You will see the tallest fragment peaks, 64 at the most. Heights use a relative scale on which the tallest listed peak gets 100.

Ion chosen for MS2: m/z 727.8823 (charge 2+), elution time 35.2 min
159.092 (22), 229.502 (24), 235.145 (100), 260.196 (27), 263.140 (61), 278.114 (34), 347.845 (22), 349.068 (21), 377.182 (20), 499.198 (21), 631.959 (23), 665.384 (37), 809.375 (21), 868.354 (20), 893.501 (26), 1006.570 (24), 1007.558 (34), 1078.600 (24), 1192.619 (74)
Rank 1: VYNANDIYELIK
Chance of being right: 0.99
Close rivals: none
Mods: none; Elemental formula: C67H103N15O21; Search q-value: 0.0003; Neutral mass: 1453.750 Da; Termini: one end was not made by the enzyme; Residues whose order the peaks leave open: V1-Y2, D6-I7, Y8-L10, I11-K12
Assigned peaks:
159.092 22 n/a
229.502 24 n/a
235.145 100 a2+
260.196 27 y2+
263.140 61 b2+
278.114 34 internal-YN
347.845 22 n/a
349.068 21 n/a
377.182 20 b3+
499.198 21 n/a
631.959 23 n/a
665.384 37 y5+
809.375 21 n/a
868.354 20 n/a
893.501 26 y7+
1006.570 24 n/a
1007.558 34 y8+
1078.600 24 n/a
1192.619 74 y10+

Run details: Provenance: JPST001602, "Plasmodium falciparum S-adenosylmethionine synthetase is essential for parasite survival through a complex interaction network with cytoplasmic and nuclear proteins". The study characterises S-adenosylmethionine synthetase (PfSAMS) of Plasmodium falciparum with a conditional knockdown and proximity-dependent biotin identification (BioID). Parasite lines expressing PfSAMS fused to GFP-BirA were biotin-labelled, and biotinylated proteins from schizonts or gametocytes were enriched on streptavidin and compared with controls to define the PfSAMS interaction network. The sample: organism: Plasmodium falciparum; strain: NF54; extract: streptavidin pull-down of biotinylated proteins; method: nanoLC-MS/MS Orbitrap Exploris 480 DDA positive mode. Protein cleavage by trypsin. Fragmentation = HCD.